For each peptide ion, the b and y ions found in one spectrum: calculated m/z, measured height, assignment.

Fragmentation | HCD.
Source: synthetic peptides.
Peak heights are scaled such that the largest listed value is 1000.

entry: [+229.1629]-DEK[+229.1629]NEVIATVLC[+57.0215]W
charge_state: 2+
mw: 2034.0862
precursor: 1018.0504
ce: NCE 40
peak_mz	rel_int	annotation
205.097	30	y1
345.197	80	b1
365.128	210	y2
474.240	30	b2
587.329	1000	b6++
643.871	770	b7++
679.390	760	b8++
729.914	400	b9++
779.448	40	b10++
831.498	20	b3
835.990	30	b11++
945.541	50	b4
1074.583	160	b5
1173.652	120	b6
1286.736	80	b7
1357.773	40	b8
1458.820	40	b9
1557.889	10	b10

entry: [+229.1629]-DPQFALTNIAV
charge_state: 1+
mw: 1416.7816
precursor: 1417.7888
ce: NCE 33
peak_mz	rel_int	annotation
345.197	770	b1
442.250	60	b2
570.308	340	b3
717.377	580	b4
788.414	1000	b5
901.498	710	b6
1002.546	360	b7
1073.599	50	y10
1116.589	740	b8
1229.673	380	b9
1300.710	170	b10

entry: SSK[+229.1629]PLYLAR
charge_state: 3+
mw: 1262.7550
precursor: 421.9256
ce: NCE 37
peak_mz	rel_int	annotation
175.071	40	b2
175.119	640	y1
246.156	80	y2
359.240	200	y3
366.724	30	y6++
522.303	1000	y4
532.329	350	b3
545.353	40	y7++
635.388	630	y5
732.440	560	y6

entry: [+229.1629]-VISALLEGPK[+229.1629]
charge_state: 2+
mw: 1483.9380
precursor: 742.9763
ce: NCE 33
peak_mz	rel_int	annotation
329.239	700	b1
376.276	90	y1
442.323	420	b2
473.328	320	y2
529.355	240	b3
530.350	1000	y3
600.392	310	b4
659.393	390	y4
713.476	490	b5
772.477	350	y5
826.560	280	b6
885.561	170	y6
955.603	390	b7
956.598	230	y7
1012.624	110	b8
1043.630	230	y8
1156.714	240	y9

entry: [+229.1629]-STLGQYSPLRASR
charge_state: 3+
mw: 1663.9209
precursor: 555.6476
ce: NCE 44
peak_mz	rel_int	annotation
175.119	880	y1
245.148	20	y4++
262.151	120	y2
317.202	240	b1
333.188	350	y3
350.217	560	y6++
393.733	70	y7++
418.250	1000	b2
475.264	70	y8++
531.334	770	b3
539.294	40	y9++
567.804	140	y10++
588.355	850	b4
624.346	120	y11++
666.877	70	b10++
674.870	110	y12++
699.426	90	y6
716.414	810	b5
745.912	120	b12++
786.458	70	y7
879.477	70	b6
949.521	80	y8
966.509	40	b7
1134.601	30	y10

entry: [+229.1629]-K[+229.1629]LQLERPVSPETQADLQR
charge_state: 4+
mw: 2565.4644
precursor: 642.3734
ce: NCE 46
peak_mz	rel_int	annotation
175.119	890	y1
266.148	40	y4++
294.218	170	b1++
303.178	150	y2
350.760	120	b2++
409.604	60	b6+++
414.789	520	b3++
416.262	1000	y3
441.955	20	b7+++
471.331	240	b4++
474.978	20	b8+++
503.989	100	b9+++
529.267	10	y9++
531.289	170	y4
535.852	330	b5++
579.354	180	b11+++
587.428	120	b1
602.326	250	y5
613.036	60	b12+++
613.903	60	b6++
655.723	20	b13+++
662.429	40	b7++
700.512	40	b2
711.964	30	b8++
730.384	130	y6
748.894	30	y13++
755.479	70	b9++
813.416	20	y14++
828.571	70	b3
831.432	220	y7
868.527	140	b11++
919.051	30	b12++
941.655	30	b4
960.474	70	y8
983.080	20	b13++
990.529	20	y17++
1057.527	170	y9
1070.697	60	b5
1076.112	20	b15++
1144.559	80	y10
1243.628	20	y11
1340.680	100	y12